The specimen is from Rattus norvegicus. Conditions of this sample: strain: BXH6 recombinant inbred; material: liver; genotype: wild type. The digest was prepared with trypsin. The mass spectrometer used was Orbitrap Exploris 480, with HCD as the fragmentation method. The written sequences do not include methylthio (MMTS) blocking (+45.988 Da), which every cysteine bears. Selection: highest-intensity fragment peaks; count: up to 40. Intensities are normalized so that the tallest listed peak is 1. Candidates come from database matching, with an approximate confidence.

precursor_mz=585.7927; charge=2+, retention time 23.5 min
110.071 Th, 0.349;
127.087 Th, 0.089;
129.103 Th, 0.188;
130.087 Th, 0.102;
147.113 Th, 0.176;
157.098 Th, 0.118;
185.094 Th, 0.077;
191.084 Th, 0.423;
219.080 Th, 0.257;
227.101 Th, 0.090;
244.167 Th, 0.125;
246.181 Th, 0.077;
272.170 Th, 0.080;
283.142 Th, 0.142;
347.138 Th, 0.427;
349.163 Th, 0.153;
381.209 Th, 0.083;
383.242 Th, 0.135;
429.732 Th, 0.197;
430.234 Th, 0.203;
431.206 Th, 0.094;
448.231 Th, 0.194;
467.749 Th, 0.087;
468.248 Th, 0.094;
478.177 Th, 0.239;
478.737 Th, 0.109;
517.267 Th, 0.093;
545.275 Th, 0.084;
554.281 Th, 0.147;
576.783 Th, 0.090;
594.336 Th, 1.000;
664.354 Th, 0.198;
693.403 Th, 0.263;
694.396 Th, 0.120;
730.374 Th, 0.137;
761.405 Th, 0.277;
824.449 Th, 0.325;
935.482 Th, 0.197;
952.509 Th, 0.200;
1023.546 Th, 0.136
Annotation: y1 (147.113); y2 (246.181); y3 (383.242); y5 (594.336); y6 (693.403); y7 (824.449); y8 (952.509); y9 (1023.546); b2 (219.080); b3 (347.138); b4 (478.177); y1-18 (129.103); y1-17 (130.087); y8-17 (935.482); y8-17^2 (468.248); b3-64 (283.142); a2 (191.084); parent-18^2 (576.783); int PNH (349.163); int VPNH (448.231); imm H (110.071)
What it could be:
  M(+15.99)AQMVPNHVK - 99%
PTMs: oxidation on M1; Chemical formula: C49H83N15O14S2; Intensity explained: 68%; Backbone bonds with an ion: 8 of 9; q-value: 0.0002; Protein: Epoxide hydrolase 1 (Ephx1, P07687); Protein positions: 235-244; Organism: Rattus norvegicus; Measured neutral mass: 1169.571 Da; Residues whose order the peaks leave open: P6-N7